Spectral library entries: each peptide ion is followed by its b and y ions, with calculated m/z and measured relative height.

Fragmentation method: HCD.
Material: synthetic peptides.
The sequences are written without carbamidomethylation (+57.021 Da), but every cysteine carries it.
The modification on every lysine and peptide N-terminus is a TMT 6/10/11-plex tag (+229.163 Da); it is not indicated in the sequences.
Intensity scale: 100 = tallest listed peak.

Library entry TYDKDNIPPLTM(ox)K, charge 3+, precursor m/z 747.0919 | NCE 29
331.218; 2 [b1]
376.276; 4 [y1]
417.751; 5 [y5^2]
466.278; 59 [y6^2]
483.787; 2 [b4^2]
523.311; 2 [y2]
541.300; 33 [b5^2]
598.322; 46 [b6^2]
609.308; 10 [b3]
624.359; 5 [y3]
654.864; 100 [b7^2]
703.390; 22 [b8^2]
737.443; 2 [y4]
751.916; 2 [b9^2]
808.458; 2 [b10^2]
815.984; 5 [y10^2]
834.496; 9 [y5]
858.982; 1 [b11^2]
931.548; 23 [y6]
1081.593; 1 [b5]
1158.675; 2 [y8]
1195.636; 4 [b6]
1308.720; 10 [b7]

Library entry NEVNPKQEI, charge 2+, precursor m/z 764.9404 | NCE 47
132.102; 2 [y1]
344.213; 45 [b1]
473.256; 100 [b2]
570.843; 4 [b6^2]
572.324; 31 [b3]
686.367; 40 [b4]
746.461; 6 [y4]
783.420; 4 [b5]
843.514; 19 [y5]
957.557; 4 [y6]

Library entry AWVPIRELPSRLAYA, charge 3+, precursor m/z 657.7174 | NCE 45
253.118; 19 [y2]
301.207; 59 [b1]
476.800; 11 [b6^2]
487.287; 99 [b2]
541.321; 17 [b7^2]
586.355; 100 [b3]
593.341; 6 [y5]
597.863; 17 [b8^2]
646.390; 1 [b9^2]
680.373; 4 [y6]
683.408; 2 [b4]
689.906; 10 [b10^2]
693.399; 6 [y12^2]
742.933; 2 [y13^2]
767.956; 2 [b11^2]
777.425; 31 [y7]
796.492; 6 [b5]
835.972; 2 [y14^2]
890.509; 15 [y8]
1019.552; 9 [y9]

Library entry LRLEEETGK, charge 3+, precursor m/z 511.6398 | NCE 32
250.181; 18 [b2^2]
267.676; 16 [y3^2]
306.723; 5 [b3^2]
343.254; 5 [b1]
371.245; 50 [b4^2]
376.276; 18 [y1]
433.297; 97 [y2]
435.766; 47 [b5^2]
500.287; 79 [b6^2]
534.345; 100 [y3]
550.811; 16 [b7^2]
579.322; 8 [b8^2]
595.833; 5 [y8^2]
663.387; 45 [y4]
741.482; 5 [b4]
792.430; 26 [y5]
870.525; 5 [b5]
921.473; 8 [y6]
999.567; 8 [b6]
1034.557; 5 [y7]
1157.636; 3 [b8]

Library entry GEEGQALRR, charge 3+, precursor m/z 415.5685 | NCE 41
175.119; 100 [y1]
258.174; 7 [y4^2]
287.192; 26 [b1]
331.220; 4 [y2]
350.714; 23 [y6^2]
415.236; 11 [y7^2]
416.234; 87 [b2]
479.757; 4 [y8^2]
515.341; 7 [y4]
545.277; 44 [b3]
602.298; 29 [b4]
730.357; 12 [b5]

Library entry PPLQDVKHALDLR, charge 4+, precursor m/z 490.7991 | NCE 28
288.203; 59 [y2]
327.223; 3 [b1]
362.709; 6 [y6^2]
394.250; 16 [y8^3]
458.615; 19 [b8^3]
482.294; 19 [b9^3]
516.314; 6 [y4]
519.989; 3 [b10^3]
537.360; 9 [b3]
541.338; 9 [y7^2]
558.331; 100 [b11^3]
587.351; 6 [y5]
618.889; 16 [b7^2]
648.385; 9 [y9^2]
712.415; 3 [y10^2]
724.410; 3 [y6]
780.445; 6 [b5]

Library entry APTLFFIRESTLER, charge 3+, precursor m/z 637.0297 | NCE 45
175.119; 100 [y1]
301.207; 64 [b1]
304.162; 7 [y2]
398.260; 5 [b2]
417.246; 6 [y3]
445.738; 1 [y7^2]
499.308; 43 [b3]
502.280; 3 [y8^2]
518.293; 5 [y4]
575.814; 2 [y9^2]
605.325; 19 [y5]
612.392; 47 [b4]
649.349; 2 [y10^2]
652.882; 1 [b9^2]
696.398; 2 [b10^2]
705.891; 2 [y11^2]
734.368; 16 [y6]
746.922; 2 [b11^2]
756.414; 1 [y12^2]
759.460; 25 [b5]
803.464; 1 [b12^2]
804.941; 7 [y13^2]
867.985; 1 [b13^2]
906.529; 7 [b6]
1019.613; 2 [b7]

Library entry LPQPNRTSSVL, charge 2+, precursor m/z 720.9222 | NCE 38
132.102; 2 [y1]
231.170; 6 [y2]
343.254; 86 [b1]
440.307; 3 [b2]
468.285; 6 [b6^2]
518.809; 1 [b7^2]
549.799; 3 [y10^2]
562.325; 2 [b8^2]
568.366; 28 [b3]
605.841; 9 [b9^2]
655.375; 8 [b10^2]
662.383; 2 [y6]
779.461; 2 [b5]
873.479; 23 [y8]
1001.537; 3 [y9]
1098.590; 100 [y10]

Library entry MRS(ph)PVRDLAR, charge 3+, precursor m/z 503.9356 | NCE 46
175.119; 100 [y1]
246.156; 10 [y2]
259.160; 31 [b2^2]
342.659; 2 [b3^2]
359.240; 61 [y3]
361.211; 23 [b1]
413.748; 12 [y7^2]
474.267; 22 [y4]
517.312; 6 [b2]
880.431; 3 [b5]

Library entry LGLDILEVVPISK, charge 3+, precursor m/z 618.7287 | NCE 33
337.226; 23 [y4^2]
376.276; 8 [y1]
386.760; 2 [y5^2]
463.308; 31 [y2]
513.360; 1 [b3]
576.392; 9 [y3]
628.387; 14 [b4]
673.445; 100 [y4]
741.471; 35 [b5]
772.513; 5 [y5]
854.555; 13 [b6]
871.581; 1 [y6]
983.597; 41 [b7]
1082.666; 16 [b8]
1181.734; 7 [b9]

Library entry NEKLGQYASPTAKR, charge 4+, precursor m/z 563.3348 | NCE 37
175.119; 52 [y1]
302.211; 6 [y3^2]
344.213; 13 [b1]
401.261; 19 [y5^2]
415.760; 28 [b3^2]
444.777; 10 [y6^2]
472.302; 36 [b4^2]
473.256; 15 [b2]
480.295; 14 [y7^2]
500.813; 24 [b5^2]
561.827; 27 [y8^2]
564.843; 100 [b6^2]
593.361; 23 [y12^3]
625.856; 12 [y9^2]
636.375; 11 [y13^3]
646.374; 54 [b7^2]
654.367; 30 [y10^2]
681.893; 58 [b8^2]
692.740; 73 [b13^3]
710.909; 19 [y11^2]
725.409; 52 [b9^2]
801.514; 13 [y5]
888.546; 5 [y6]
959.584; 7 [y7]